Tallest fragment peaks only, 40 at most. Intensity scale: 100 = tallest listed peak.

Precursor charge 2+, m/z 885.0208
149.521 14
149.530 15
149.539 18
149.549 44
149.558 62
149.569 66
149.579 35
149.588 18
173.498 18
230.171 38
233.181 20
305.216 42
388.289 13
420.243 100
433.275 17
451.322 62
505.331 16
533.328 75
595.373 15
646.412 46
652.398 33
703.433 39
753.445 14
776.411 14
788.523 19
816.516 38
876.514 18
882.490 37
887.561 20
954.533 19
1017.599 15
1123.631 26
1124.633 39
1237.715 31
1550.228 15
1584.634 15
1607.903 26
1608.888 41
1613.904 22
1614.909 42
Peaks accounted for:
y1+ +K[+304.2071]: 451.322
y3+ +SG: 595.373
y4+ +G: 652.398
y5+ +T: 753.445
y6+ +E: 882.490
y9+ +GLA: 1123.631
b1+ +[+304.2071]-D: 420.243
b2+ +I: 533.328
b3+ +I: 646.412
b4+ +G: 703.433
b5+ +L: 816.516
b6+ +A: 887.561
a2+: 505.331
a5+: 788.523
prec-NH3++: 876.514
tag ion: 305.216
Proposed sequence: [+304.2071]-DIIGLAETGSGK[+304.2071] (confidence 99%)
Mods: a TMTpro tag on the N-terminus and a TMTpro tag on K12; Chemical formula: C65[13C]14H135N15[15N]4O25; Theoretical neutral mass: 1768.0228 Da; Error: +2.4 ppm; Explained intensity: 48%; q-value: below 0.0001; Protein match: Probable ATP-dependent RNA helicase DDX47 (Ddx47, Q9CWX9); Position in protein: 63-74; Taxon: Mus musculus; Order not fixed by the main ion series: S10-G11

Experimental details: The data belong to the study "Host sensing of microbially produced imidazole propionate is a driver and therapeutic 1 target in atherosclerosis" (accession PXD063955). Organism of origin: Mus musculus. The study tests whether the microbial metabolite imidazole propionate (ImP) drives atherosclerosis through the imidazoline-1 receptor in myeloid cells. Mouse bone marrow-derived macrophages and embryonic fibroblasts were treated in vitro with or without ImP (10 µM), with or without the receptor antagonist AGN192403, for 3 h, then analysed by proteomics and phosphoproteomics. Enzyme used for proteolysis: trypsin. Fragment spectra were generated by HCD and measured on Orbitrap Fusion.